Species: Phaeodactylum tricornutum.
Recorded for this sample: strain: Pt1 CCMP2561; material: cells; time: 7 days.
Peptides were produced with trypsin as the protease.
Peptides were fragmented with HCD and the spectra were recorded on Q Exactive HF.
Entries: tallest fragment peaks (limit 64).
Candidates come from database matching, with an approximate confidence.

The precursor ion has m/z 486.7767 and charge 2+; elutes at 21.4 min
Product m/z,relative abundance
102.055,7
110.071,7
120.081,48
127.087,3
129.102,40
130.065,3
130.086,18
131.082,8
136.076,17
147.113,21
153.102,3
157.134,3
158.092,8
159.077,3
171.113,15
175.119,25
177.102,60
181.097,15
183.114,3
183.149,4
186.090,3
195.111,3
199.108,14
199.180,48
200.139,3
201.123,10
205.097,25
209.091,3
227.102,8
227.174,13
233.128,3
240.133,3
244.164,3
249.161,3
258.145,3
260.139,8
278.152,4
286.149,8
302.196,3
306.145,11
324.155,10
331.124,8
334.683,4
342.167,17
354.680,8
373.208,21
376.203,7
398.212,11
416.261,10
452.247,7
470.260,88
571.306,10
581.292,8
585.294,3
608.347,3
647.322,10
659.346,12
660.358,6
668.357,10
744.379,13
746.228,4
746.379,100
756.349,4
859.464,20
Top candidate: ILSGGELQR [high, 99%]
Modified residues: none | Monoisotopic mass: 971.5400 Da | Bond coverage: 5 of 8 | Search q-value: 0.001 | Organism: Phaeodactylum tricornutum
Peak labels:
y7	746.38
a2	199.18
y1	175.12
y8	859.46
b2	227.17
y6	659.35
y3	416.26
y2-NH3	286.15
y1-NH3	158.09
internal-SGGE	331.12
imm E	102.06
internal-LSG	258.15
y5-NH3	585.29
internal-LSG-H2O	240.13